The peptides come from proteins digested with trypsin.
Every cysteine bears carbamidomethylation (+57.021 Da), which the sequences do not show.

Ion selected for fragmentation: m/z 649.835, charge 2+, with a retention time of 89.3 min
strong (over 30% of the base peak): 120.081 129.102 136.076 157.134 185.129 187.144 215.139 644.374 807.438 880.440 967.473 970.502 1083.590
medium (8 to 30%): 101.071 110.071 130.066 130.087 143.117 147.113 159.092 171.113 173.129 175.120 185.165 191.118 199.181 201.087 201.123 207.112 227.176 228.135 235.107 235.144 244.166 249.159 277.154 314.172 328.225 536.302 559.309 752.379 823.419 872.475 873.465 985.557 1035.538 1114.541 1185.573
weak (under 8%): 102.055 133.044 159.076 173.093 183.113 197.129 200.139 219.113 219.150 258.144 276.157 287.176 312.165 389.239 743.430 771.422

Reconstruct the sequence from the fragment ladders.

The precursor sits at m/z 649.835 with charge 2+, so the neutral mass is 1297.655 Da.

With water plus a proton (19.018) as the starting point, the y ladder from the C-terminus reads:
y1 147.113: +128.095 = K
y2 276.157: +129.044 = E
y3 389.239: +113.082 = L/I
y4 536.302: +147.063 = F
y6 752.379: +216.077 = possibly D + T, or E + S (order not shown)
y7 823.419: +71.040 = A
y8 880.440: +57.021 = G
y9 967.473: +87.033 = S
y10 1114.541: +147.068 = F
y11 1185.573: +71.032 = A
Last y ion to whole peptide (MH+): 113.09 = L/I

From these steps alone: LAFSGA{216.077}FLEK. Any L could be I.

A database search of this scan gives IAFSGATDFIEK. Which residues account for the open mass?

The gap of 216.077 is TD, calculated 216.075.
Its calculated mass is 1297.655 Da, and the precursor gives 1297.655.

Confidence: 99%
Peak annotations: 147.113 -> y1 +K; 276.157 -> y2 +E; 389.239 -> y3 +I; 536.302 -> y4 +F; 752.379 -> y6 +TD; 823.419 -> y7 +A; 880.440 -> y8 +G; 967.473 -> y9 +S; 1114.541 -> y10 +F; 1185.573 -> y11 +A; 185.129 -> b2 +IA; 129.102 -> y1-H2O; 130.087 -> y1-NH3; 258.144 -> y2-H2O; 157.134 -> a2; 102.055 -> immonium E; 120.081 -> immonium F
Probably co-isolated: TILYYPLTTGR (2+, m/z 649.36): 175.120 -> y1; 215.139 -> b2; 328.225 -> b3; 644.374 -> y6; 807.438 -> y7; 970.502 -> y8; 1083.590 -> y9